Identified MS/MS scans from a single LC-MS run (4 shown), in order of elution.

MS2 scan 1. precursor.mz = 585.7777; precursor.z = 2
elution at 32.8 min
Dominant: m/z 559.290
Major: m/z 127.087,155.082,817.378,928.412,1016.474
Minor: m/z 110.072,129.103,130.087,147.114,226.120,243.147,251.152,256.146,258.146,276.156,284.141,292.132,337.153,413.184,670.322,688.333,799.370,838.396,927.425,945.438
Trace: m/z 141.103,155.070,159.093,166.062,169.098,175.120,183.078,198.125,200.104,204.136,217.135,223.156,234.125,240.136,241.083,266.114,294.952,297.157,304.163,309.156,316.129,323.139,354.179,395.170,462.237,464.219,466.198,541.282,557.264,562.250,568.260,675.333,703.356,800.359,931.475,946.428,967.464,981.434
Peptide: GPAQEEPWEK
Reliability: 99%
Molecular formula: C52H75N13O18
From protein: Zinc finger protein 232 (ZNF232, Q9UNY5)
Stretches of unproven order: none
Labelled peaks: 559.290 = y4 | 155.082 = b2 | 127.087 = a2 | 1016.474 = y8 | 928.412 = y7-NH3 | 817.378 = y6 | 413.184 = internal EPW | 129.103 = y1-H2O | 670.322 = y5-H2O | 226.120 = b3 | 284.141 = internal PW | 688.333 = y5 | 276.156 = y2 | 147.114 = y1 | 799.370 = y6-H2O | 945.438 = y7 | 258.146 = y2-H2O | 130.087 = y1-NH3 | 337.153 = b4-NH3 | 256.146 = internal PW-CO | 927.425 = y7-H2O | 297.157 = internal PAQ | 462.237 = y3 | 557.264 = y9^2+ | 169.098 = internal PA | 159.093 = imm. W | 464.219 = y7-H2O^2+ | 354.179 = b4 | 200.104 = internal AQ | 198.125 = a3 | 466.198 = b5-NH3 | 141.103 = internal PA-CO | 541.282 = y4-H2O | 316.129 = internal WE

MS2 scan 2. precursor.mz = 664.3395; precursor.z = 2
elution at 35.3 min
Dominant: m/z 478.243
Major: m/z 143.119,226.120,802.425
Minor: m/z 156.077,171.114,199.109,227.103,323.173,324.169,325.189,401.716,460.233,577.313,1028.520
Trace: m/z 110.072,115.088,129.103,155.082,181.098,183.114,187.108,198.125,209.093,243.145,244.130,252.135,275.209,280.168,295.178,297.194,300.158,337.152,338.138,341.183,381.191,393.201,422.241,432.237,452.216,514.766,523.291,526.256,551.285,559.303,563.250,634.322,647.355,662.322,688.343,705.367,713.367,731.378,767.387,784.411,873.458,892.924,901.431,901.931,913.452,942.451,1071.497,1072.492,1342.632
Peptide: GLEPEPQVPGPAH
Reliability: 99%
Molecular formula: C59H90N16O19
From protein: Zinc finger protein 232 (ZNF232, Q9UNY5)
Stretches of unproven order: G1-L2, P4-E5, P11-A12
Labelled peaks: 478.243 = y5 | 143.119 = a2 | 802.425 = y8 | 226.120 = internal PQ | 227.103 = internal EP | 401.716 = y8^2+ | 171.114 = b2 | 323.173 = internal PGPA | 199.109 = internal EP-CO | 325.189 = internal PQV | 577.313 = y6 | 156.077 = y1 | 1028.520 = y10 | 324.169 = y3 | 381.191 = y4 | 551.285 = internal PEPQV | 452.216 = internal PEPQ | 110.072 = imm. H | 209.093 = internal EP-H2O | 514.766 = y10^2+ | 155.082 = internal PG | 252.135 = internal PGP | 393.201 = y8-NH3^2+ | 300.158 = b3 | 198.125 = internal PQ-CO | 705.367 = y7 | 688.343 = y7-NH3 | 526.256 = b5 | 913.452 = y9-H2O | 422.241 = internal PQVP

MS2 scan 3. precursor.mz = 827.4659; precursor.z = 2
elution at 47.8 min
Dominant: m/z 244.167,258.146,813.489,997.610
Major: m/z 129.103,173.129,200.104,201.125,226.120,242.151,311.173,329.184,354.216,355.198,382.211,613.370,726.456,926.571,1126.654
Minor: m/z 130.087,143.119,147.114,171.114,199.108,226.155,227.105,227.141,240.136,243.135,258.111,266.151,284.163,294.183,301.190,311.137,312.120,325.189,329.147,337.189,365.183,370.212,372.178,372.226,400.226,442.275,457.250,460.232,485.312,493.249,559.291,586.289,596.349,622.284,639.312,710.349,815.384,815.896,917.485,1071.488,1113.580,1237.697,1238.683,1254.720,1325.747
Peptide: SLGAAQEALSIQLQPK
Reliability: 99%
Molecular formula: C72H124N20O24
From protein: Zinc finger protein 232 (ZNF232, Q9UNY5)
Stretches of unproven order: S1-L2
Labelled peaks: 244.167 = y2 | 813.489 = y7 | 258.146 = b3 | 997.610 = y9 | 173.129 = a2 | 926.571 = y8 | 1126.654 = y10 | 355.198 = y3-NH3 | 329.184 = b4 | 226.120 = internal QP | 201.125 = b2 | 311.173 = b4-H2O | 354.216 = y3-H2O | 200.104 = internal AQ | 726.456 = y6 | 613.370 = y5 | 129.103 = y1-H2O | 242.151 = internal IQ | 382.211 = b5-H2O | 143.119 = internal LG-CO | 485.312 = y4 | 372.226 = y3 | 329.147 = internal AQE | 226.155 = y2-H2O | 1325.747 = y12 | 147.114 = y1 | 240.136 = b3-H2O | 1254.720 = y11 | 1237.697 = y11-NH3 | 370.212 = internal QLQ | 171.114 = internal LG | 639.312 = b7-H2O | 596.349 = y5-NH3 | 227.141 = y2-NH3 | 258.111 = internal QE | 301.190 = a4 | 130.087 = y1-NH3 | 311.137 = internal AQE-H2O | 710.349 = b8-H2O

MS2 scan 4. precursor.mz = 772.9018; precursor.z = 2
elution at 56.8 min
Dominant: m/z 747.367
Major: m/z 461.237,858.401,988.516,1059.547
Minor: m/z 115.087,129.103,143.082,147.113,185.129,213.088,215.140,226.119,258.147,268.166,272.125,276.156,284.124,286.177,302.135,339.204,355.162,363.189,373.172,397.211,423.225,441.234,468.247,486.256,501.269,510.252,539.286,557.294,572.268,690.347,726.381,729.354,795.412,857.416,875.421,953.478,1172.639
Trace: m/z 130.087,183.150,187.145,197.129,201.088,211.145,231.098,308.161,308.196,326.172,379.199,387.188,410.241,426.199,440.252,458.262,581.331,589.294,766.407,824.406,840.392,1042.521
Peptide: AAETLALQGTQGQEK
Reliability: 99%
Molecular formula: C64H109N19O25
From protein: Zinc finger protein 232 (ZNF232, Q9UNY5)
Stretches of unproven order: G12-Q13
Labelled peaks: 747.367 = y7 | 858.401 = y8-NH3 | 1059.547 = y10 | 988.516 = y9 | 461.237 = y4 | 539.286 = b6-H2O | 468.247 = b5-H2O | 355.162 = b4-H2O | 213.088 = internal ET-H2O | 268.166 = internal TLA-H2O | 143.082 = b2 | 572.268 = y5-NH3 | 875.421 = y8 | 286.177 = internal TLA | 284.124 = internal AET-H2O | 258.147 = y2-H2O | 215.140 = internal TL | 373.172 = b4 | 690.347 = y6 | 729.354 = y7-H2O | 147.113 = y1 | 129.103 = y1-H2O | 276.156 = y2 | 115.087 = a2 | 557.294 = b6 | 857.416 = y8-H2O | 486.256 = b5 | 185.129 = internal LA | 302.135 = internal AET | 1172.639 = y11 | 272.125 = b3 | 201.088 = internal AE | 187.145 = internal TL-CO | 458.262 = a5 | 1042.521 = y10-NH3 | 231.098 = internal ET | 387.188 = y3-NH3 | 589.294 = y5 | 197.129 = internal TL-H2O | 130.087 = y1-NH3

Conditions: Sample species: Homo sapiens. Fragmentation by HCD.